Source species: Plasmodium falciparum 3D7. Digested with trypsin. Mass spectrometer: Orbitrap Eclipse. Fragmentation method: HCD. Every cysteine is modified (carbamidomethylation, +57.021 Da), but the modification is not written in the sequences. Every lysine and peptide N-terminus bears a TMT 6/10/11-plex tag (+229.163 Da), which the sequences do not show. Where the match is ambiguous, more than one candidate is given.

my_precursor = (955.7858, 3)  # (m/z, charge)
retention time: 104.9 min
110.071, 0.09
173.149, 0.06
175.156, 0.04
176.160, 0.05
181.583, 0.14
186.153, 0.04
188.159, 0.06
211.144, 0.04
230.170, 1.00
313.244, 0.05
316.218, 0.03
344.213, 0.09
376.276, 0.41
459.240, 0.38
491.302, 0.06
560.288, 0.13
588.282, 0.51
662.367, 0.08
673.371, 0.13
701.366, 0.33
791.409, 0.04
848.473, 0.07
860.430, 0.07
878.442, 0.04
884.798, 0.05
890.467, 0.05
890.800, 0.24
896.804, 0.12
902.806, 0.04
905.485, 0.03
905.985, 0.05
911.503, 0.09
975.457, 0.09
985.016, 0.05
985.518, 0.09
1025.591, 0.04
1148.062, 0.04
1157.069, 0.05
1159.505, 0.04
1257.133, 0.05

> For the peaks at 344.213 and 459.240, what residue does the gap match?
A gap of 115.027 fits aspartate (D), residue mass 115.027.

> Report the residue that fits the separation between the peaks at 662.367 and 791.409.
The gap equals 129.042 and corresponds to glutamate (E), which has a residue mass of 129.043.

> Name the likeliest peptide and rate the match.
NDEIPLIEKS[Phospho]DDS[Phospho]EGNDK - 99%

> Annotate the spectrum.
y_1 +K (376.276) | y_2 +D (491.302) | y_4 +GN (662.367) | y_5 +E (791.409) | b_1 +N (344.213) | b_2 +D (459.240) | b_3 +E (588.282) | b_4 +I (701.366) | b_6 +PL (911.503) | y_6-H3PO4 (860.430) | y_7-H3PO4 (975.457) | b_12-H3PO4++ (905.485) | a_1 (316.218) | a_3 (560.288) | a_4 (673.371) | IP internal (211.144) | intact tag (230.170) | b_12-H3PO4++ 13C (905.985)